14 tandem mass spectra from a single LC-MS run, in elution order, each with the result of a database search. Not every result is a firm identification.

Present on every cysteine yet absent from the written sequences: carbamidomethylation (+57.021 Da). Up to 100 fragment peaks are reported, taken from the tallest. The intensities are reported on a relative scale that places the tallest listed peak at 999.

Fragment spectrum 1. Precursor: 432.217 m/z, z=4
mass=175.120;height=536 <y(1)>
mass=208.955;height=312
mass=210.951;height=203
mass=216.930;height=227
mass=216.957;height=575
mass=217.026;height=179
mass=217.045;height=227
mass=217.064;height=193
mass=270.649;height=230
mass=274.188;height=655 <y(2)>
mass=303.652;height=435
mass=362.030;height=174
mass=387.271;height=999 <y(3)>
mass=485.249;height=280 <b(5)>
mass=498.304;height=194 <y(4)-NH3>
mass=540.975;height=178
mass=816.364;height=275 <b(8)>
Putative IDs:
* GRVDGMEAHGNSQIVR, probable, 90%
Elemental formula: C69H116N26O24S | Bonds covered: 5 of 15

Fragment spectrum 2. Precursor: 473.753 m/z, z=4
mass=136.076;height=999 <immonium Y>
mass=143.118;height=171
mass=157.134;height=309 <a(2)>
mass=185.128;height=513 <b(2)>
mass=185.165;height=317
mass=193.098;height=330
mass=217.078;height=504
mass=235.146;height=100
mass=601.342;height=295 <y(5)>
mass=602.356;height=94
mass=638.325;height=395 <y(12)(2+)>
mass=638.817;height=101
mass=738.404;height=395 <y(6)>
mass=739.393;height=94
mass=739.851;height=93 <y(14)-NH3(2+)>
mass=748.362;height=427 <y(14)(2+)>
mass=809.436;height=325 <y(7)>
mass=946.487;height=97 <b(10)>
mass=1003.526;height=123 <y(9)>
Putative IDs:
* IAVIGYGSQGHAHAQNLR, probable, 90%
Elemental formula: C82H130N28O24 | Bonds covered: 8 of 17

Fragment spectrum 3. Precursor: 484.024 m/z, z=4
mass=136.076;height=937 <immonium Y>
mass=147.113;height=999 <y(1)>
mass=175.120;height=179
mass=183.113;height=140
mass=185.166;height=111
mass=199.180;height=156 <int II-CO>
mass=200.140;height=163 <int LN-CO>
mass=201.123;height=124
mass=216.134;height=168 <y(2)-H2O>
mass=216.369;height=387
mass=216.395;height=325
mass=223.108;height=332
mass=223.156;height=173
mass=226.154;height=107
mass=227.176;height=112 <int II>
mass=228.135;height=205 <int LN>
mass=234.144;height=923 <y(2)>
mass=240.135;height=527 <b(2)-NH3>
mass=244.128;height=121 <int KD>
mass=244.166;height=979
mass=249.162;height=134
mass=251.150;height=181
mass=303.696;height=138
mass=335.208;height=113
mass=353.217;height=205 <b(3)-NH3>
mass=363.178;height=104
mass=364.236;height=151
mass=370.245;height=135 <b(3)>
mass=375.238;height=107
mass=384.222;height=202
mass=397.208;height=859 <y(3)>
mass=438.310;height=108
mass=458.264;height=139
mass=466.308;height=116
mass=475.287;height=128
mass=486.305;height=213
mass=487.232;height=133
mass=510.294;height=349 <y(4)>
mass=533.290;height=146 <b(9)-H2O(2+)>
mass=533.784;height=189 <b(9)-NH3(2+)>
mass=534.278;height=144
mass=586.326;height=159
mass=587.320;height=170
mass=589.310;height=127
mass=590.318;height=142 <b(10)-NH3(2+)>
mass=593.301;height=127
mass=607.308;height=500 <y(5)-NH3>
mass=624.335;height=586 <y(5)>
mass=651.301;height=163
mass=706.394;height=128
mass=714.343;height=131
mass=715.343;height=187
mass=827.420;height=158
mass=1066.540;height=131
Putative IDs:
* QKIIENNKDILNLYSK, probable, 90%
Elemental formula: C86H145N23O27 | Bonds covered: 6 of 15

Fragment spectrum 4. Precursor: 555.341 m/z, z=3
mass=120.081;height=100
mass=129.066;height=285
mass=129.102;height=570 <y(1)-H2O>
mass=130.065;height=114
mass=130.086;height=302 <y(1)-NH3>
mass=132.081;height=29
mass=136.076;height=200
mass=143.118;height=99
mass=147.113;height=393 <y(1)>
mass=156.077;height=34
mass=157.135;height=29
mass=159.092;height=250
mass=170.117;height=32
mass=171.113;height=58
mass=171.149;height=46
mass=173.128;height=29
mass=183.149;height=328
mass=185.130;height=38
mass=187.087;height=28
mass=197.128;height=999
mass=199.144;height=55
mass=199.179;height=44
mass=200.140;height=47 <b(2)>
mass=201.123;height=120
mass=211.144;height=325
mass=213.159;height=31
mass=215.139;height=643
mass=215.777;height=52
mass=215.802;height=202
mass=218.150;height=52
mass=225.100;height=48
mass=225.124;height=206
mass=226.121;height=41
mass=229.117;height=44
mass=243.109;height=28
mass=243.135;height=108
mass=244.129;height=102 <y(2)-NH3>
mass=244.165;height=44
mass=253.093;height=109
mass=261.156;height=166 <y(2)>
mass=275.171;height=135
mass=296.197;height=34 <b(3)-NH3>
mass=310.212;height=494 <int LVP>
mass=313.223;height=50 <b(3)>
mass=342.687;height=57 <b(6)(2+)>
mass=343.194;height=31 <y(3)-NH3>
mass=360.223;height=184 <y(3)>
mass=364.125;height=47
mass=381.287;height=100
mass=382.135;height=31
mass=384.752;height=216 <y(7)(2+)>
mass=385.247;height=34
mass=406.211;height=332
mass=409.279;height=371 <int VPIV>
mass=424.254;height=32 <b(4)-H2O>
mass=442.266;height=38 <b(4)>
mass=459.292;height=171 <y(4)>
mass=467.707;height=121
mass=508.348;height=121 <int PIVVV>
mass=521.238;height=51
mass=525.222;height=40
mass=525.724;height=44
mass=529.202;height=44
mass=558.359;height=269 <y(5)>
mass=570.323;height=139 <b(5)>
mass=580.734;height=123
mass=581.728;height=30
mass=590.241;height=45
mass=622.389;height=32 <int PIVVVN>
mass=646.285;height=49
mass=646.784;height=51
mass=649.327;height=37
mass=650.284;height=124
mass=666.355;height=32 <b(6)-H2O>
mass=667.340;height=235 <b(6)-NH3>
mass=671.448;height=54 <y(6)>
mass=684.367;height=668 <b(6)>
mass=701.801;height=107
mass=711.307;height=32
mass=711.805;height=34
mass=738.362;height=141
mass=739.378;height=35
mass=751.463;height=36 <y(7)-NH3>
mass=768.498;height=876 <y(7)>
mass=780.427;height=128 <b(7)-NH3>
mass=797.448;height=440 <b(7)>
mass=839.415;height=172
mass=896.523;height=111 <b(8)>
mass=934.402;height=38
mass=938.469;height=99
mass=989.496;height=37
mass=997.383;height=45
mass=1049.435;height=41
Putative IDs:
* KALEQNLVPIVVVNK, secure, 99%
Elemental formula: C76H134N20O21 | Bonds covered: 13 of 14

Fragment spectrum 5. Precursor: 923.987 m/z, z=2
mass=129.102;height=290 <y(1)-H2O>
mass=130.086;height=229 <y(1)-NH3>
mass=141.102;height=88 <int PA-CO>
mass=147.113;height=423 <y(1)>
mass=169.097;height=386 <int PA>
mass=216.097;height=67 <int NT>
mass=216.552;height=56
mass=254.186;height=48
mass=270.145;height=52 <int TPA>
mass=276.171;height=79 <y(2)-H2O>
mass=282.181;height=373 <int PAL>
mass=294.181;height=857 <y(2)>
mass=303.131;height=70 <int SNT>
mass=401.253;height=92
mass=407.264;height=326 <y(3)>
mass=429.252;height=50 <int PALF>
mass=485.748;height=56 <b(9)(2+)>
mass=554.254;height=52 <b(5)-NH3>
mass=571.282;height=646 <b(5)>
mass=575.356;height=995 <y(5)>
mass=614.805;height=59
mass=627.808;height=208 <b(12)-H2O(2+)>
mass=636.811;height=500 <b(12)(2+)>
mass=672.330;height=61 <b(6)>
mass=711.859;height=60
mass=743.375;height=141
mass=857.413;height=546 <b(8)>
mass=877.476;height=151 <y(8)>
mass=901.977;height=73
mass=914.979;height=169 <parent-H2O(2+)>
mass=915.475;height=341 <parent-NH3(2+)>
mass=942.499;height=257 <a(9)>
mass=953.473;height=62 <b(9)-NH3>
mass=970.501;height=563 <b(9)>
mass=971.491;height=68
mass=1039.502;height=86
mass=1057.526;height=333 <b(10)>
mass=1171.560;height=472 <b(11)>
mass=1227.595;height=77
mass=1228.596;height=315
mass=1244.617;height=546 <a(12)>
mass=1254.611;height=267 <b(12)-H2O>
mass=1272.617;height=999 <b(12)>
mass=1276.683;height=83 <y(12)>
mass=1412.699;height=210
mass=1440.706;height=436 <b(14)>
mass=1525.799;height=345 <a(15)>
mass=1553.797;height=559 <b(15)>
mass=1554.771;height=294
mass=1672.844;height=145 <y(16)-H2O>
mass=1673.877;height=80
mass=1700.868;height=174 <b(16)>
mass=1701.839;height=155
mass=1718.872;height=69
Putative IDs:
* RGELDTANISNTPALFK, secure, 99%
Elemental formula: C80H131N23O27 | Bonds covered: 10 of 16

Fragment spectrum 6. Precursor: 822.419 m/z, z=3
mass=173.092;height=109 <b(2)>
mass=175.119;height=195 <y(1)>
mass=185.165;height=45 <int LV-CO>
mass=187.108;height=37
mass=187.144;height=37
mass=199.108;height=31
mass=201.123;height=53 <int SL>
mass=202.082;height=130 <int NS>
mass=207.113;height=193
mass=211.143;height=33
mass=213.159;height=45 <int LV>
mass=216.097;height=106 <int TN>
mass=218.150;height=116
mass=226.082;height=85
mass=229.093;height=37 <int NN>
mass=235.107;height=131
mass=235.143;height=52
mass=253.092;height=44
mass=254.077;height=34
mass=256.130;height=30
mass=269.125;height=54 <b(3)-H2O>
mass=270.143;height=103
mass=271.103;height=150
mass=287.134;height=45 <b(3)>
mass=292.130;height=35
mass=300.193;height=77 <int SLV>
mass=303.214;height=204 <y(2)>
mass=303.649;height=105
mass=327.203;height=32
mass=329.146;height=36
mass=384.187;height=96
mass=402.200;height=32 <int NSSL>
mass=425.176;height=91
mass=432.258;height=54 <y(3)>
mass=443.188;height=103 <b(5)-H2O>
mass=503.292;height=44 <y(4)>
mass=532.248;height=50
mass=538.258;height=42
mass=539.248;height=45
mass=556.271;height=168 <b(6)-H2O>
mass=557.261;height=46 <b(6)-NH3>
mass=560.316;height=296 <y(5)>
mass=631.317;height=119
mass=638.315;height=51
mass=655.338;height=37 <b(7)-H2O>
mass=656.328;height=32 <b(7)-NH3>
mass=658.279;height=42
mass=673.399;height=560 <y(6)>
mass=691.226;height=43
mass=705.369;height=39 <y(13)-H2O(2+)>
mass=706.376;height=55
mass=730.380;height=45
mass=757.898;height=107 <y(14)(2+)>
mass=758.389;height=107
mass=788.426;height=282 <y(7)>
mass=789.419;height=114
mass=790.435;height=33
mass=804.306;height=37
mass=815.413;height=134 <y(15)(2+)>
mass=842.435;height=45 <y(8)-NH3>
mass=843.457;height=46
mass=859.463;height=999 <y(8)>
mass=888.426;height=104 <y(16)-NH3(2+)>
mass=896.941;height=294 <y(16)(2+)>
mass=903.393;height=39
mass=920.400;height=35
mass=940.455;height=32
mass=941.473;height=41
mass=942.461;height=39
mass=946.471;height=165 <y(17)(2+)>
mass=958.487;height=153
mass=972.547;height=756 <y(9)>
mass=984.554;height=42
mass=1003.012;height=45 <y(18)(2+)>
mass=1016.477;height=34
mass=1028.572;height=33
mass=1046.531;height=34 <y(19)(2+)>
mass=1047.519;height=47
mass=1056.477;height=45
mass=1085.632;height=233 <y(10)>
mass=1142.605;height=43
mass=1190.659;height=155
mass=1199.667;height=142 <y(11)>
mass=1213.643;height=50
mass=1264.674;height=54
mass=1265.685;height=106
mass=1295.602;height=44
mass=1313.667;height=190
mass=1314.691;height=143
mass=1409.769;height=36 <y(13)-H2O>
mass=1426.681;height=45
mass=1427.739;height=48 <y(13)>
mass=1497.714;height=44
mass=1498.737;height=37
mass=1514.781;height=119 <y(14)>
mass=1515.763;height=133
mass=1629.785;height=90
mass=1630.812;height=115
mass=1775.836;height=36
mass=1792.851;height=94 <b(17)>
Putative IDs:
* ATNSSLVYDSNNNLIADLGAEKR, probable, 90%
Elemental formula: C103H169N31O39 | Bonds covered: 20 of 22

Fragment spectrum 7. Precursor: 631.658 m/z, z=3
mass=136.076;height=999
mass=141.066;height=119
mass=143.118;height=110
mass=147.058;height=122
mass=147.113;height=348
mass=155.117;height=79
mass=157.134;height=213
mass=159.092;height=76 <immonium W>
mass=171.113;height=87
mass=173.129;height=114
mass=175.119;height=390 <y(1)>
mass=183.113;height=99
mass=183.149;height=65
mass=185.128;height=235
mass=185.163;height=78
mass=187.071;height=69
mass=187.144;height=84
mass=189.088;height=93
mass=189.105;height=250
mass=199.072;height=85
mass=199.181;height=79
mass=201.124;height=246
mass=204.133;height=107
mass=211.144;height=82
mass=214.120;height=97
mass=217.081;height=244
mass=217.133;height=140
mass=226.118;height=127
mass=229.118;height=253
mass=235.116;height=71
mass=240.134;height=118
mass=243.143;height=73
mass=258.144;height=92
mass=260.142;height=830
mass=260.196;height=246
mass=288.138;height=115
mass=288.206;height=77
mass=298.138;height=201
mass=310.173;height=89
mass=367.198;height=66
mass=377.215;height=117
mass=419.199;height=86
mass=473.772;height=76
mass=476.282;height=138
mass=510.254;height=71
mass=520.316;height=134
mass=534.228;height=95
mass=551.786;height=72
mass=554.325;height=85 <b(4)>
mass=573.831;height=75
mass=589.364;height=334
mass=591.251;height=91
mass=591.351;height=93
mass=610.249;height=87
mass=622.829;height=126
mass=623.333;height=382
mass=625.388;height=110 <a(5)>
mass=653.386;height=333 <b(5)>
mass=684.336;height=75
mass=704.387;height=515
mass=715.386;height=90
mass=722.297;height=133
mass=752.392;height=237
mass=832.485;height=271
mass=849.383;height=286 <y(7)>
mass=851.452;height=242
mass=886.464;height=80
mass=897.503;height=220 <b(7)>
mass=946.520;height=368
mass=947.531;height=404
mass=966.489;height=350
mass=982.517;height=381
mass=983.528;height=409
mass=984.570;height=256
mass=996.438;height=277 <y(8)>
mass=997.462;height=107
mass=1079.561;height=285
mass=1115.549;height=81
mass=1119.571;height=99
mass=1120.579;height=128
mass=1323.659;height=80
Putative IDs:
* RHLFVPFFGSSEWQR, probable, 90%
Elemental formula: C90H125N25O21 | Bonds covered: 5 of 14

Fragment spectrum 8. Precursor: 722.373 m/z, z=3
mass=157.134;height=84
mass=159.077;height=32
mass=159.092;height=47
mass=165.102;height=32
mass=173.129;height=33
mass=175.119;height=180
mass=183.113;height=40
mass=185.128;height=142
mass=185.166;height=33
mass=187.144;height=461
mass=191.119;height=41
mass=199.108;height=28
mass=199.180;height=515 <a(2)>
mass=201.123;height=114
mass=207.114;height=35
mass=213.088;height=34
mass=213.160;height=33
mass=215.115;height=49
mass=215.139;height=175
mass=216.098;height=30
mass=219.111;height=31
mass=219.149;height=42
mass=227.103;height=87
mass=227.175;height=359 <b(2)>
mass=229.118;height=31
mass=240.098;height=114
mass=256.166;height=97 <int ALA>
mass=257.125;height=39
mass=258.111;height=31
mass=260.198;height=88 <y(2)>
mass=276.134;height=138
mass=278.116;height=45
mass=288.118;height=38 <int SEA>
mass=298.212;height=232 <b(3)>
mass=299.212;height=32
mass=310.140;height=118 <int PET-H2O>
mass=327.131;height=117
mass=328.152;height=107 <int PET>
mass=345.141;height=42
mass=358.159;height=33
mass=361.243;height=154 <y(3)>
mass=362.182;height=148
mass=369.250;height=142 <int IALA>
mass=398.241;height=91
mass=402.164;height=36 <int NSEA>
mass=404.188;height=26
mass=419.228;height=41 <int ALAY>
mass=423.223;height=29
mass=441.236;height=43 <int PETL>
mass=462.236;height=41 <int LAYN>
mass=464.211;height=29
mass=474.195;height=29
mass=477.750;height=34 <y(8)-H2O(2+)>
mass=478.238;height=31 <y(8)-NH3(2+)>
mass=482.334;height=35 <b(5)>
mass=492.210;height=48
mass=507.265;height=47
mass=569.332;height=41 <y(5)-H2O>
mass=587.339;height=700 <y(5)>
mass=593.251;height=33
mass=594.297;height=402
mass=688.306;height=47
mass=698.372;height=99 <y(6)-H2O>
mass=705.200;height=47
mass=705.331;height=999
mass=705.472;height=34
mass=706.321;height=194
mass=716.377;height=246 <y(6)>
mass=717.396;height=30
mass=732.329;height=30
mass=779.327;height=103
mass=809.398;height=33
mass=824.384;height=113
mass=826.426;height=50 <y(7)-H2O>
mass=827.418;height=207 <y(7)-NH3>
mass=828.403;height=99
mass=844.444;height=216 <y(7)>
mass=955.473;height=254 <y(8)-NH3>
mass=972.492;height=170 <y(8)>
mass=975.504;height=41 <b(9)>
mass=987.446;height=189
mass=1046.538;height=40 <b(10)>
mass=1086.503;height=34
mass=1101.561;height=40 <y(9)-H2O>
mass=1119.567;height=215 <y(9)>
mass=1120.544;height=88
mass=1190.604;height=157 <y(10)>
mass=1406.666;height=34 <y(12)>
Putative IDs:
* LIALAYNSEAFQQEPETLK, secure, 98%
Elemental formula: C98H153N23O32 | Bonds covered: 12 of 18

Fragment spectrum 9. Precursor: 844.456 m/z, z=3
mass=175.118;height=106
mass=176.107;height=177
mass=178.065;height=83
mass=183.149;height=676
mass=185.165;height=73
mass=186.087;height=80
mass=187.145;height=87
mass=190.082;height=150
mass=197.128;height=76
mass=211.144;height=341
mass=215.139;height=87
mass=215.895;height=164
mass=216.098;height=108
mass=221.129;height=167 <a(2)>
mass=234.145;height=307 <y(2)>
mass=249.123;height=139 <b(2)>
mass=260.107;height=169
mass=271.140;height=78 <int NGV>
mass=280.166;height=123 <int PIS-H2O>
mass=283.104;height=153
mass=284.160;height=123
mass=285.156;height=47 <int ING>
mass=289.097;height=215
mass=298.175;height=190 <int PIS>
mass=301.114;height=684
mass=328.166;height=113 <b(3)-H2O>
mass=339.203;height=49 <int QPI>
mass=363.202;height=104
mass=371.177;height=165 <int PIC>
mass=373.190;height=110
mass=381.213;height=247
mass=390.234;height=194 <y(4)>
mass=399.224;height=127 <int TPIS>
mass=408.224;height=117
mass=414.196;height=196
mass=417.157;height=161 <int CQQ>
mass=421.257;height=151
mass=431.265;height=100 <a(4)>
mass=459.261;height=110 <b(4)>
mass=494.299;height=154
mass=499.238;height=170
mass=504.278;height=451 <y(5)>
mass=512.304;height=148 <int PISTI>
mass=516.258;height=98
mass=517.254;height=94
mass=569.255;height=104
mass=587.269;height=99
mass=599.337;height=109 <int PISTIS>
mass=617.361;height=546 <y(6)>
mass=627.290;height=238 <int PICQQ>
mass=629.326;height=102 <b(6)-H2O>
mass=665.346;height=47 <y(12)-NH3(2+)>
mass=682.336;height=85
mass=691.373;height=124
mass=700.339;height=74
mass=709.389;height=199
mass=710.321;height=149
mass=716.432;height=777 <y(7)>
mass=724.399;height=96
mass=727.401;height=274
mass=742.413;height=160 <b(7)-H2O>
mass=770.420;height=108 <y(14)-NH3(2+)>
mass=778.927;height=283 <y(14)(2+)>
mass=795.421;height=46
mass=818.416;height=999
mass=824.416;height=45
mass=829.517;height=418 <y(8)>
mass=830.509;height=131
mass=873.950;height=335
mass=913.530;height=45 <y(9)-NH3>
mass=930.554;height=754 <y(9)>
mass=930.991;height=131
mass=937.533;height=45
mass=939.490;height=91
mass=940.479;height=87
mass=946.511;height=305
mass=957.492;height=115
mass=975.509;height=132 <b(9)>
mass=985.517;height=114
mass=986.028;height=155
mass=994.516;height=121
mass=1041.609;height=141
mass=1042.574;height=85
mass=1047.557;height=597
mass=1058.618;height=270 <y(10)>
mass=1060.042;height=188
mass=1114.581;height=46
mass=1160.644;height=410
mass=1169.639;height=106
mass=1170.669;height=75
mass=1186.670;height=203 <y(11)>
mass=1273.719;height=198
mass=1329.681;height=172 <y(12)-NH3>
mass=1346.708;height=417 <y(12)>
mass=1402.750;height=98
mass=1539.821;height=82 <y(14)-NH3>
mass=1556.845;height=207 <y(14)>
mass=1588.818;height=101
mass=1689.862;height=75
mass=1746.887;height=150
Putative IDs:
* FTPISTISQPICQQTIVINGVSK, secure, 99%
Elemental formula: C112H187N29O35S | Bonds covered: 13 of 22
Further peaks fit a co-eluting peptide: DGQIMQIGTGEEILTKPANDFVR/3 at m/z 844.76, with y(1) 175.12, b(3) 301.11, b(4) 414.20, y(3) 421.26, y(7) 818.42, y(8) 946.51, y(9) 1047.56, y(10) 1160.64, y(11) 1273.72

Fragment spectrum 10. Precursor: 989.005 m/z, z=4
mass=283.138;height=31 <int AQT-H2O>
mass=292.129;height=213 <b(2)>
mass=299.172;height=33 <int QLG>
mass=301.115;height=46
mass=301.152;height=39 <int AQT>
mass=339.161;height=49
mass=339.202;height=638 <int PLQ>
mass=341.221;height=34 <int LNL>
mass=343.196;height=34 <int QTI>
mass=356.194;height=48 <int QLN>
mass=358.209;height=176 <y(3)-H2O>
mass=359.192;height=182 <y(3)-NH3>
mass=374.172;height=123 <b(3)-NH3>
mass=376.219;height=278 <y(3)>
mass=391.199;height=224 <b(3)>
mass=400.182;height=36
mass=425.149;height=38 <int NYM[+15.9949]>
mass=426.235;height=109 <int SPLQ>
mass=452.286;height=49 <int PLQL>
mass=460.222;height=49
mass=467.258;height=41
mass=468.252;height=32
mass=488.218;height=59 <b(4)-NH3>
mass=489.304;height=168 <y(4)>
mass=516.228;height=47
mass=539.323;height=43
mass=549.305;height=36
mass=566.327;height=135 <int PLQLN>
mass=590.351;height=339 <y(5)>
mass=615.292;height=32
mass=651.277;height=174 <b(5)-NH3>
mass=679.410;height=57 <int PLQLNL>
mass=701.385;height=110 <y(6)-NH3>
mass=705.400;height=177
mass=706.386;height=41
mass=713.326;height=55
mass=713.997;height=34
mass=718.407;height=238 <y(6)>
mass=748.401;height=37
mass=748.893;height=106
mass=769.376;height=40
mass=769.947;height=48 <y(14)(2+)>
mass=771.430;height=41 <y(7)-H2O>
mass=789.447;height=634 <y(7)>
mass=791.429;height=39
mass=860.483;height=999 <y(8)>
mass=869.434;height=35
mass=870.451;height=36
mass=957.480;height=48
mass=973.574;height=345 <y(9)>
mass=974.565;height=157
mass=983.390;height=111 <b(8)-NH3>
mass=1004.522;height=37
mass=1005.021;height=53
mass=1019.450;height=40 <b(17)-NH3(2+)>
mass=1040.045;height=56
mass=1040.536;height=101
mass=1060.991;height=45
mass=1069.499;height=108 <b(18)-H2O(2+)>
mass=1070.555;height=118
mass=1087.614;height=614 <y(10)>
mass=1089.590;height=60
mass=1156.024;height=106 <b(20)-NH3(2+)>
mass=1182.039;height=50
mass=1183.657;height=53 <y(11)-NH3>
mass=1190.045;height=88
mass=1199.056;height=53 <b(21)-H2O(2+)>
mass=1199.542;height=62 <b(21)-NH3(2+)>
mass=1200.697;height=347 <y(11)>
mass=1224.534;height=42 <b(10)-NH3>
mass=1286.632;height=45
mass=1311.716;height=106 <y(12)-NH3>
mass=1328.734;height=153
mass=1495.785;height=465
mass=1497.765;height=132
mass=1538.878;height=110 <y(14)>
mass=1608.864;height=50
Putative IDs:
* QYVNYM[+15.9949]NAQLGIHQTYNTATSPLQLNLAAQTIQTK, probable, 90%
Elemental formula: C173H274N48O56S | Bonds covered: 12 of 34

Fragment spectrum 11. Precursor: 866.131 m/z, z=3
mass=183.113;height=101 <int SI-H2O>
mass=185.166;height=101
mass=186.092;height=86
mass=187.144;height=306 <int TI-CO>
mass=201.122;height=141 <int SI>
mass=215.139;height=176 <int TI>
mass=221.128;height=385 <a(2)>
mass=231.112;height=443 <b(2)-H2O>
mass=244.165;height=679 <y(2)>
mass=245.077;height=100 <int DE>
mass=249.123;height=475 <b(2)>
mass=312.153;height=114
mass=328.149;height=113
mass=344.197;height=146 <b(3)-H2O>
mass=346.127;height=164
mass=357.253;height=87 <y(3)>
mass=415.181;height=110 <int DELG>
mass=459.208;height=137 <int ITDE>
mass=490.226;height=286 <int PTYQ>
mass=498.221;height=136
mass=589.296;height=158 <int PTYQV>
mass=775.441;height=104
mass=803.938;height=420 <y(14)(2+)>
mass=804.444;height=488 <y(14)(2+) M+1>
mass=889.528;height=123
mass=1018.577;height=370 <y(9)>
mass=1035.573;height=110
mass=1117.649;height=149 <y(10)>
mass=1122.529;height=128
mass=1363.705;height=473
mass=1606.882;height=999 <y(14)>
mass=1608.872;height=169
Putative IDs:
* FTITDELGIPTYQVEGSIFKIPK, probable, 90%
Elemental formula: C122H190N26O36 | Bonds covered: 6 of 22

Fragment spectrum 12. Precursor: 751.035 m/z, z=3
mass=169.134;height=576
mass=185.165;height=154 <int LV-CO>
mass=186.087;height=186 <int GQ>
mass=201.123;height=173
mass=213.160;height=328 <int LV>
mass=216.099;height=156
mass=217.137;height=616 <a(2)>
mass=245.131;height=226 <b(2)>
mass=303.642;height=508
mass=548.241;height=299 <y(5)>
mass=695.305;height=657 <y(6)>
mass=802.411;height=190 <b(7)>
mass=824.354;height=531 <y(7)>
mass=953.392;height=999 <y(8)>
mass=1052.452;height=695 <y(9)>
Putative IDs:
* IMLETDVVGQLVEEFSNRGD, probable, 90%
Elemental formula: C96H155N25O35S | Bonds covered: 7 of 19

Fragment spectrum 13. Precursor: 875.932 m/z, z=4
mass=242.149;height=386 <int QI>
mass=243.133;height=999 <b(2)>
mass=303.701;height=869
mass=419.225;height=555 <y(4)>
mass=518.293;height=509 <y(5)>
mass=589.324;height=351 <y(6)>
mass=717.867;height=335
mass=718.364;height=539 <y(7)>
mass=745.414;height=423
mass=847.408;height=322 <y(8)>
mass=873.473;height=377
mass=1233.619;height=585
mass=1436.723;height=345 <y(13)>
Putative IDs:
* ELIYQISDYLNENDIQILNTNFEEAVSNAK, uncertain, 60%

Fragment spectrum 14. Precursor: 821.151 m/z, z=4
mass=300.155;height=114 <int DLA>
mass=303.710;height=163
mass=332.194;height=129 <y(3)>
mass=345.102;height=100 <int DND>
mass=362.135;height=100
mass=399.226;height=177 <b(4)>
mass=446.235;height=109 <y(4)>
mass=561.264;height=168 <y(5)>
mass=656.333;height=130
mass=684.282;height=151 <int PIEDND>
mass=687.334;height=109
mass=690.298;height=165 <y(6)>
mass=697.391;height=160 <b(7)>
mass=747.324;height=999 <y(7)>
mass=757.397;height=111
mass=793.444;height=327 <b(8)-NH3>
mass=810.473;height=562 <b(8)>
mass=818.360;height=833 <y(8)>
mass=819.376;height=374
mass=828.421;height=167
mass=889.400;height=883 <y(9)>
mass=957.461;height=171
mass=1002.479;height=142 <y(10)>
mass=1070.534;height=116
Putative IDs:
* AIVDLANLPIEDNDFLYDTFLAAGEDNNAK, probable, 90%
Elemental formula: C146H221N35O51 | Bonds covered: 11 of 29

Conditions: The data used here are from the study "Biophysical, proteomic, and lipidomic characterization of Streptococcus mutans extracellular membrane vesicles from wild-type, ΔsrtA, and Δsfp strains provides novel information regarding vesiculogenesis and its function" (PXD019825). The sample material stems from Streptococcus mutans serotype C. Protein digestion was performed with trypsin. Acquisition instrument: Q Exactive HF.